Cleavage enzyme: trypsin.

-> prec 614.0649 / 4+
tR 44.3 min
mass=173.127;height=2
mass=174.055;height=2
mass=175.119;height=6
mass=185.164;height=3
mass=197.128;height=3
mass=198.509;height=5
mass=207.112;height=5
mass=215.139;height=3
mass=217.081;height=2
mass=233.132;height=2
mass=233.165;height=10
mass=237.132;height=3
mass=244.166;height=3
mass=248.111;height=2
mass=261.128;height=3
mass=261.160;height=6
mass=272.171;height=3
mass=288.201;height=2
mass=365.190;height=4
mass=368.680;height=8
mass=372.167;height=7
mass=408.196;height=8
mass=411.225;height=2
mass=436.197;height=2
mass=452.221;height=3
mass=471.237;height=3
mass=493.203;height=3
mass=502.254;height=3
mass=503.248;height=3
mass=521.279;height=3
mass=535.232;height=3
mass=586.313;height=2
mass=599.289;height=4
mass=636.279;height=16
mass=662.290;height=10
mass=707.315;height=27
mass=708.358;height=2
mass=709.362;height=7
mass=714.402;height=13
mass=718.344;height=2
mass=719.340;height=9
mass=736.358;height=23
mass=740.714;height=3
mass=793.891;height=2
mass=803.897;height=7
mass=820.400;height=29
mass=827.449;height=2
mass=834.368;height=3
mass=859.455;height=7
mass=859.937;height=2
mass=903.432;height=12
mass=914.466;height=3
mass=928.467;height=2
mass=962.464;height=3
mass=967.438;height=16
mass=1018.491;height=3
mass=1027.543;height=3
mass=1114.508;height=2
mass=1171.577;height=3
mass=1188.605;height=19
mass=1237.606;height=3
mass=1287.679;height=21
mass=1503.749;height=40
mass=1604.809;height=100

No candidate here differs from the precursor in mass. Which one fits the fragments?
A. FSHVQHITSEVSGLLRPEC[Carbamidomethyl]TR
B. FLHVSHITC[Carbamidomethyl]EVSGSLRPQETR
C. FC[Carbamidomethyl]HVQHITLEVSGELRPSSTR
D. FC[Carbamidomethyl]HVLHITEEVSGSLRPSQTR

FSHVQHITSEVSGLLRPEC[Carbamidomethyl]TR, listed as A.

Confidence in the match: confident, 99%
What each peak is: 175.119 (y1) | 197.128 (int IT-H2O) | 207.112 (a2) | 215.139 (int IT) | 217.081 (int SE) | 368.680 (b6++) | 372.167 (b3) | 436.197 (y3) | 471.237 (b4) | 502.254 (int HVQH) | 599.289 (b5) | 662.290 (y5) | 708.358 (a6) | 718.344 (b6-H2O) | 719.340 (b6-NH3) | 736.358 (b6) | 793.891 (y14-H2O++) | 859.455 (y15++) | 914.466 (y7-NH3) | 1027.543 (y8-NH3) | 1171.577 (y10-NH3) | 1188.605 (y10) | 1287.679 (y11) | 1503.749 (y13) | 1604.809 (y14)